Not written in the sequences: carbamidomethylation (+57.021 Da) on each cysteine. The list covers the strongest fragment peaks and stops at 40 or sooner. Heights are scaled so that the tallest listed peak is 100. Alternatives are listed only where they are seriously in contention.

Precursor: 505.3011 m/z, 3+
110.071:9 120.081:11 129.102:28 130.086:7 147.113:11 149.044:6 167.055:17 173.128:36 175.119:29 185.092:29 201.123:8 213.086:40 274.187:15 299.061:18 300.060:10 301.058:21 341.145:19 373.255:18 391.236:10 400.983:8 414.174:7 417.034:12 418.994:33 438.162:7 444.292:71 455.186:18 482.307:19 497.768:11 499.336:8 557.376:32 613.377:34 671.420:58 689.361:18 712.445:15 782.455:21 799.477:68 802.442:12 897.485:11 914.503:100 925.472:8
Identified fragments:
147.11  y1
499.34  y4
613.38  y5
712.45  y6
689.36  b6
802.44  b7
129.10  y1-H2O
130.09  y1-NH3
482.31  y4-NH3
120.08  immonium F
Best match: KFQVGEIVNVRPK
Conf.: fairly high
Mods: none
Calculated mass: 1512.8776 Da
Precursor mass error: +2.5 ppm
Bond coverage: 5 of 12
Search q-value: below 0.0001
Precursor neutral mass: 1512.881 Da

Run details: Digest: trypsin. The instrument was Q Exactive, and the fragmentation method was HCD.